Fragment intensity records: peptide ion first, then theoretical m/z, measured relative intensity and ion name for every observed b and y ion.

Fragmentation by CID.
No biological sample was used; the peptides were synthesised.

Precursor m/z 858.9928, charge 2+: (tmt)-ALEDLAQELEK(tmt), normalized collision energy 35
301.207	120	b1
376.276	300	y1
414.291	130	b2
505.318	150	y2
543.334	220	b3
618.402	300	y3
658.361	999	b4
747.445	190	y4
771.445	300	b5
842.482	290	b6
875.504	140	y5
946.541	310	y6
970.541	190	b7
1059.625	719	y7
1099.583	260	b8
1174.652	250	y8
1212.667	110	b9
1303.694	140	y9
1341.710	200	b10
1416.778	120	y10

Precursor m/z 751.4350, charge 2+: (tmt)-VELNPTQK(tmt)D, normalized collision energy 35
329.239	128	b1
458.281	410	b2
491.303	128	y2
571.365	282	b3
619.361	77	y3
684.916	640	b8^2
685.408	999	b4
720.409	359	y4
782.461	26	b5
817.462	768	y5
883.509	51	b6
931.505	359	y6
1011.567	77	b7
1044.589	282	y7
1173.631	256	y8

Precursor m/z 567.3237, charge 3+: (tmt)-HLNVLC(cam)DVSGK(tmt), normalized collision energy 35
297.682	50	b3^2
347.216	150	b4^2
367.229	10	b1
376.276	90	y1
403.758	80	b5^2
433.297	599	y2
447.731	60	y6^2
480.313	10	b2
483.773	140	b6^2
504.273	30	y7^2
520.329	999	y3
541.287	829	b7^2
590.821	989	b8^2
594.356	20	b3
619.398	110	y4
634.337	819	b9^2
662.848	50	b10^2
693.424	90	b4
734.425	120	y5
806.509	140	b5
894.455	60	y6
966.539	20	b6
1081.566	20	b7

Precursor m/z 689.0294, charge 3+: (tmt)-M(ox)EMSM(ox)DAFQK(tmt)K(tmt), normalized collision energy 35
376.276	43	y1
504.834	43	y4^2
540.352	999	y5^2
637.289	43	b3
780.420	87	y9^2
986.383	130	b6

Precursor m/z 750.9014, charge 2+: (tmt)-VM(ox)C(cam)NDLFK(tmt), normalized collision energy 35
329.239	200	b1
376.276	266	y1
476.274	33	b2
513.268	932	y6^2
523.344	233	y2
636.428	999	y3
865.498	566	y5
978.459	67	b6
1025.529	100	y6
1125.527	100	b7
1172.564	133	y7

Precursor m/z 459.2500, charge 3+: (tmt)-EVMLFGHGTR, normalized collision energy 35
167.098	30	y3^2
175.119	80	y1
235.627	420	y4^2
264.138	250	y5^2
276.167	60	y2
333.188	569	y3
337.672	609	y6^2
359.213	180	b1
394.214	200	y7^2
470.247	370	y4
509.269	110	y9^2
522.281	260	b7^2
527.268	959	y5
550.792	60	b8^2
589.322	919	b3
601.315	50	b9^2
674.337	539	y6
702.406	999	b4
787.421	90	y7
849.474	130	b5
906.496	230	b6

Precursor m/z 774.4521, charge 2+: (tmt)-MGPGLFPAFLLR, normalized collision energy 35
288.203	50	y2
361.211	400	b1
401.287	80	y3
418.232	390	b2
432.261	30	y7^2
488.803	110	y8^2
515.285	30	b3
517.313	110	y9^2
548.355	80	y4
572.306	230	b4
619.393	30	y5
685.390	519	b5
716.445	619	y6
832.459	979	b6
863.514	380	y7
929.512	50	b7
976.598	70	y8
1000.549	310	b8
1033.619	130	y9
1130.672	629	y10
1147.617	320	b9
1187.693	999	y11
1260.701	250	b10
1373.785	270	b11

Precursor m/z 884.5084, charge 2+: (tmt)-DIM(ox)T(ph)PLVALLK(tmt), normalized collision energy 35
345.197	70	b1
376.276	120	y1
458.281	80	b2
489.360	80	y2
602.444	80	y3
605.317	40	b3
655.871	40	y9^2
673.481	180	y4
712.414	10	y10^2
772.549	80	y5
786.331	40	b4
982.686	999	y7
996.467	30	b6
1095.536	70	b7
1166.573	30	b8
1279.657	20	b9
1310.736	20	y9
1392.741	30	b10
1423.820	20	y10

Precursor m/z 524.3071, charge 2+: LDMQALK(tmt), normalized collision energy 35
229.118	30	b2
344.731	60	y4^2
360.159	50	b3
376.276	999	y1
410.252	270	y5^2
467.765	30	y6^2
488.217	210	b4
489.360	879	y2
559.254	420	b5
560.397	749	y3
672.339	440	b6
688.456	160	y4
819.496	30	y5

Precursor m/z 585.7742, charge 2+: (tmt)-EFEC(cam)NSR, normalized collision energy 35
175.119	70	y1
262.151	60	y2
359.213	480	b1
376.194	120	y3
506.281	360	b2
536.225	649	y4
635.324	999	b3
665.267	160	y5
795.354	360	b4
812.336	759	y6
909.397	360	b5
996.429	320	b6

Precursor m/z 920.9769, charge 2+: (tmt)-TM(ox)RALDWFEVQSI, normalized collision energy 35
467.255	118	b6^2
634.354	59	b3
698.350	588	b9^2
705.392	118	b4
747.884	470	b10^2
811.914	999	b11^2
818.476	59	b5
855.430	764	b12^2
908.451	176	y7
933.503	470	b6
1119.582	118	b7
1266.650	59	b8
1395.693	118	b9
1494.761	118	b10

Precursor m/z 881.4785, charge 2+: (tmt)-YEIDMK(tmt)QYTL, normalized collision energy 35
393.234	100	b1
506.789	10	y6^2
522.276	260	b2
619.846	210	b6^2
620.844	20	y8^2
635.360	120	b3
683.876	569	b7^2
750.387	999	b4
765.407	699	b8^2
815.931	569	b9^2
1012.570	669	y6
1127.597	170	y7
1238.686	50	b6
1240.681	170	y8
1366.744	20	b7
1369.724	140	y9

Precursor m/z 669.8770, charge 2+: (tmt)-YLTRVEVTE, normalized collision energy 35
249.108	100	y2
348.177	10	y3
382.237	160	b4^2
393.234	170	b1
431.771	50	b5^2
473.764	30	y8^2
477.219	20	y4
496.292	999	b6^2
506.318	150	b2
545.827	330	b7^2
576.288	20	y5
596.350	400	b8^2
607.365	130	b3
732.389	40	y6
763.466	40	b4
833.436	140	y7
862.535	20	b5
946.520	250	y8
991.577	90	b6
1090.646	70	b7
1191.693	20	b8